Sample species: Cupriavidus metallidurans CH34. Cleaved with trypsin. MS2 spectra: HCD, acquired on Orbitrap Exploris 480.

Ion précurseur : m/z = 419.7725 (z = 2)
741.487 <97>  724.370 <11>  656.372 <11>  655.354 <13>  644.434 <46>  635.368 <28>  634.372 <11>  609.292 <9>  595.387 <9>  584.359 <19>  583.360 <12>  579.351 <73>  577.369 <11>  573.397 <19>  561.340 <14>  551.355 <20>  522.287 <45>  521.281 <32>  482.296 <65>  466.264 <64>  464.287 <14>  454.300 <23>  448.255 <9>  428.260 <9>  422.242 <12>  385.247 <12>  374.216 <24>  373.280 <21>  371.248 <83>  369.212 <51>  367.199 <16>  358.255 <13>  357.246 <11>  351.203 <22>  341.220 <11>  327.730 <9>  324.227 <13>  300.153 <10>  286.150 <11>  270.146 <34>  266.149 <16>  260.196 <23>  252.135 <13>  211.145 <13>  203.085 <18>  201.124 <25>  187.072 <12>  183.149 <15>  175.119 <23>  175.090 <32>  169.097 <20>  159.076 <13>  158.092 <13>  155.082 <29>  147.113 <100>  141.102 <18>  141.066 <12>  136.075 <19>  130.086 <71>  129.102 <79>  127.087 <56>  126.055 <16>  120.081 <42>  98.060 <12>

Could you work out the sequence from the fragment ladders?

The neutral mass of the precursor (m/z 419.7725, 2+) is 837.530 Da.

y-ion ladder, read starting at the C-terminus, from H2O plus a proton (19.018):
y1 147.113: +128.095 = K
y2 260.196: +113.083 = L/I
y3 373.280: +113.084 = L/I
y5 573.397: +200.117 = possibly L/I + S, or T + V (order not shown)
y6 644.434: +71.037 = A
y7 741.487: +97.053 = P
Going from the last y ion to the whole peptide (MH+): 97.05 = P

The b ions, taken from the N-terminus, build up from a proton (1.007):
b ion 266.149: +265.142 = possibly H + K (order not shown)
b ion 367.199: +101.050 = T
b ion 466.264: +99.065 = V
b ion 579.351: +113.087 = L/I
Delta mass, final b ion to full peptide (MH+ minus water): 241.18 = possibly K + L/I (order not shown)

The match is PPATVLIK (calculated mass 837.532 Da). Note that the steps do not separate L from I.

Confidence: almost certain, 99%
Ion assignments: 147.113: y1 | 741.487: y7 | 371.248: y7^2 | 129.102: y1-H2O | 579.351: b6 | 130.086: y1-NH3 | 482.296: int PATVL | 466.264: b5 | 369.212: int PATV | 644.434: y6 | 270.146: int PAT | 260.196: y2 | 373.280: y3 | 551.355: a6 | 573.397: y5 | 367.199: b4 | 266.149: b3 | 561.340: b6-H2O | 252.135: int PAT-H2O | 385.247: int ATVL | 448.255: b5-H2O